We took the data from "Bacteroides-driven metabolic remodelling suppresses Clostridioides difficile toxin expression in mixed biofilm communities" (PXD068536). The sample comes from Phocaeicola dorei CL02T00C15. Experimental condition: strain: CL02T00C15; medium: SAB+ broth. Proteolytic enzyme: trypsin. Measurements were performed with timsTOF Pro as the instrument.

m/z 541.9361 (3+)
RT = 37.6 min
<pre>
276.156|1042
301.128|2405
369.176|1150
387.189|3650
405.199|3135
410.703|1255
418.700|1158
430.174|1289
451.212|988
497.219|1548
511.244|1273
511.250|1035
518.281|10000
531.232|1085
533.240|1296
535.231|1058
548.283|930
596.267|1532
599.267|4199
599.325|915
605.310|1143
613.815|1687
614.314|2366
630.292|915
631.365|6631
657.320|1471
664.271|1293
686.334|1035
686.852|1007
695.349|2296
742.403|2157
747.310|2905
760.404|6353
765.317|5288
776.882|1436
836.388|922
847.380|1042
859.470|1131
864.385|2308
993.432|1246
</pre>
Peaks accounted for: 276.16: y2, 405.20: y3, 518.28: y4, 631.37: y5, 760.40: y6, 859.47: y7, 613.82: y10++, 695.35: y11++, 776.88: y12++, 535.23: b4, 664.27: b5, 765.32: b6, 864.39: b7, 993.43: b8, 497.22: b8++, 387.19: y3-H2O, 742.40: y6-H2O, 605.31: y10-NH3++, 686.33: y11-H2O++, 747.31: b6-H2O, 836.39: a7, 301.13: int(YH), 430.17: int(YHE), 614.31: y10++ 13C
Peptide: AYYHETVEILEEK (99%)
PTMs: none; Molecular formula: C74H110N16O25; Theoretical neutral mass: 1622.7828 Da; Precursor error: +2.3 ppm; Protein's organism: Phocaeicola dorei; Measured neutral mass: 1622.786 Da